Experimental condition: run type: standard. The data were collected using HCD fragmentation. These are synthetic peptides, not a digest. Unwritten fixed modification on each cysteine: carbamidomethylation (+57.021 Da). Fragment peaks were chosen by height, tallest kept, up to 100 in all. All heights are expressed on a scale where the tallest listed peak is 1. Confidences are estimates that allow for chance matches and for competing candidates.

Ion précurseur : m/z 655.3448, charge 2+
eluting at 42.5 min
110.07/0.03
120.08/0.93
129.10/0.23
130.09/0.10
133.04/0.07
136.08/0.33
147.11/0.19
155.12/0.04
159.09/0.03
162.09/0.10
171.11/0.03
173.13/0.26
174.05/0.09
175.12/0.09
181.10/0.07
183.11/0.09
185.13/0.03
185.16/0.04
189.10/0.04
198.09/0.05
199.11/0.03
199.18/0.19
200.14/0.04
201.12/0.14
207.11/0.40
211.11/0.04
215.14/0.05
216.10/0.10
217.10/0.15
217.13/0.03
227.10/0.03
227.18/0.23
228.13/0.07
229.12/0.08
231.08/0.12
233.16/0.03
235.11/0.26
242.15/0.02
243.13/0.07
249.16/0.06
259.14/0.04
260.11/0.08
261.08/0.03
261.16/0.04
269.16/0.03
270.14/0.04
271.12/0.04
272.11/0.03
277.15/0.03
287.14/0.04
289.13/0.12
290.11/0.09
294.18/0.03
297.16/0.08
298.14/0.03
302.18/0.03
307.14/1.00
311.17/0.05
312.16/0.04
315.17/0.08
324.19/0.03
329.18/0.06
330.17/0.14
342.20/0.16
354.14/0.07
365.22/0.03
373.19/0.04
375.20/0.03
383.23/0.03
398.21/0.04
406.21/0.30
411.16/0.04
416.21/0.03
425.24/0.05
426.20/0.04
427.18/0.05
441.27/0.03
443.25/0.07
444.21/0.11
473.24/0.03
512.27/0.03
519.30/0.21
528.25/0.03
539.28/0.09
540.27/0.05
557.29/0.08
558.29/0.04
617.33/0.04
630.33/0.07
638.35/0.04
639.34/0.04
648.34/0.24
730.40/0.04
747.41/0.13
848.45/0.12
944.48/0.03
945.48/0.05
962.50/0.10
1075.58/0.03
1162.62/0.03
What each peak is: [(147.11, "y(1)"), (307.14, "y(2)"), (406.21, "y(3)"), (519.30, "y(4)"), (648.34, "y(5)"), (747.41, "y(6)"), (848.45, "y(7)"), (962.50, "y(8)"), (1075.58, "y(9)"), (1162.62, "y(10)"), (235.11, "b(2)"), (129.10, "y(1)-H2O"), (130.09, "y(1)-NH3"), (289.13, "y(2)-H2O"), (290.11, "y(2)-NH3"), (630.33, "y(5)-H2O"), (944.48, "y(8)-H2O"), (945.48, "y(8)-NH3"), (473.24, "y(8)-NH3 2+"), (217.10, "b(2)-H2O"), (207.11, "a(2)"), (173.13, "internal SL-CO"), (183.11, "internal SL-H2O"), (198.09, "internal NT-H2O"), (200.14, "internal LN-CO"), (201.12, "internal SL"), (211.11, "internal VE-H2O"), (215.14, "internal EL-CO"), (216.10, "internal NT"), (228.13, "internal LN"), (229.12, "internal VE"), (243.13, "internal EL"), (260.11, "internal VC"), (297.16, "internal SLN-H2O"), (311.17, "internal LNT-H2O"), (315.17, "internal SLN"), (324.19, "internal VEL-H2O"), (329.18, "internal LNT"), (342.20, "internal VEL"), (373.19, "internal LVC"), (441.27, "internal VELV"), (443.25, "internal TVEL"), (120.08, "immonium F"), (133.04, "immonium C(cam)")]
Shortlist:
1) FSLNTVELVCK (almost certain)
Modifications: only the fixed ones
Molecular formula: C58H96N14O18S
Calculated monoisotopic mass: 1308.6748 Da
Cleavages seen: 10 of 10
Neutral mass: 1308.675 Da